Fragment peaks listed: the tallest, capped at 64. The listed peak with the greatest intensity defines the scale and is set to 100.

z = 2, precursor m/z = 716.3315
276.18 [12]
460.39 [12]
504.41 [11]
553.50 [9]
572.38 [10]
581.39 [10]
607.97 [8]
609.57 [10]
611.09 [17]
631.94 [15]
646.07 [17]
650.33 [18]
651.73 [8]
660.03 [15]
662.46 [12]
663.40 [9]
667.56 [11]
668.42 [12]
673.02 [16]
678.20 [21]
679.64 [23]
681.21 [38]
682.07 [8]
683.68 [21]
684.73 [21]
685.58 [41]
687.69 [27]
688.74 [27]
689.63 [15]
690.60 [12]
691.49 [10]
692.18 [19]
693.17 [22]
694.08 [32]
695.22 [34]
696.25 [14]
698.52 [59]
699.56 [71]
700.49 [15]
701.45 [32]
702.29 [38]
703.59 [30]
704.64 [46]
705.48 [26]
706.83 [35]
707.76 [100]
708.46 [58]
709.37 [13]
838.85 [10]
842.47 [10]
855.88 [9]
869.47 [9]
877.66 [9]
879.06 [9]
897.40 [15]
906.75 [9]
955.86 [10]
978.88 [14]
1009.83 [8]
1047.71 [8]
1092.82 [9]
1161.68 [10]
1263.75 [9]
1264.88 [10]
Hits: not identified

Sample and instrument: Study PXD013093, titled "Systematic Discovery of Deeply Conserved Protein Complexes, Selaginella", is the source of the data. Biological source: Selaginella moellendorffii. The protease used was trypsin. What were the spectra measured on? Orbitrap Fusion Lumos. Fragments were measured at unit resolution, so match them within 0.5 m/z.